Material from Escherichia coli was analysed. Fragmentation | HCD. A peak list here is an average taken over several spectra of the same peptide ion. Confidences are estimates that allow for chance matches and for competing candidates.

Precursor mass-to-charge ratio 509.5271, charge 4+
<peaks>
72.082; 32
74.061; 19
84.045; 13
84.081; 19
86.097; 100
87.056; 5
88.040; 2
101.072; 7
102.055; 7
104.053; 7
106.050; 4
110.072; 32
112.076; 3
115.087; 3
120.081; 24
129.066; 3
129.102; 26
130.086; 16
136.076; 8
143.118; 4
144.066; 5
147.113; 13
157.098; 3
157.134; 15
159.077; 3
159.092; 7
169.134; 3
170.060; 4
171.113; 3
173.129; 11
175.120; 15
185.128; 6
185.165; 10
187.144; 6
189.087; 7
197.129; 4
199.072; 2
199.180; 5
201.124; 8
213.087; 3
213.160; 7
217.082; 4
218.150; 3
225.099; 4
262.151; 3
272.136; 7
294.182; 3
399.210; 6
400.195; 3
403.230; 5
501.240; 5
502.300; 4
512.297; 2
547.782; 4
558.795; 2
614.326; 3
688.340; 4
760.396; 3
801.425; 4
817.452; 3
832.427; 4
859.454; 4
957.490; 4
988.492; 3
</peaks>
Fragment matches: 175.120 = y1 | 262.151 = y2 | 399.210 = y3 | 512.297 = y4 | 957.490 = y8 | 547.782 = y9²⁺ | 272.136 = b2 | 400.195 = b3 | 501.240 = b4 | 614.326 = b5 | 74.061 = T immonium | 84.045 = Q-NH3 immonium | 86.097 = L/I immonium | 87.056 = N immonium | 101.072 = Q immonium | 104.053 = M immonium | 110.072 = H immonium
Proposed peptide: RN[Deamidated]QTLLTLHSLNMLHSR - 99%
Modified residues: deamidation on N2
Chemical formula: C86H147N29O26S
Organism: Escherichia coli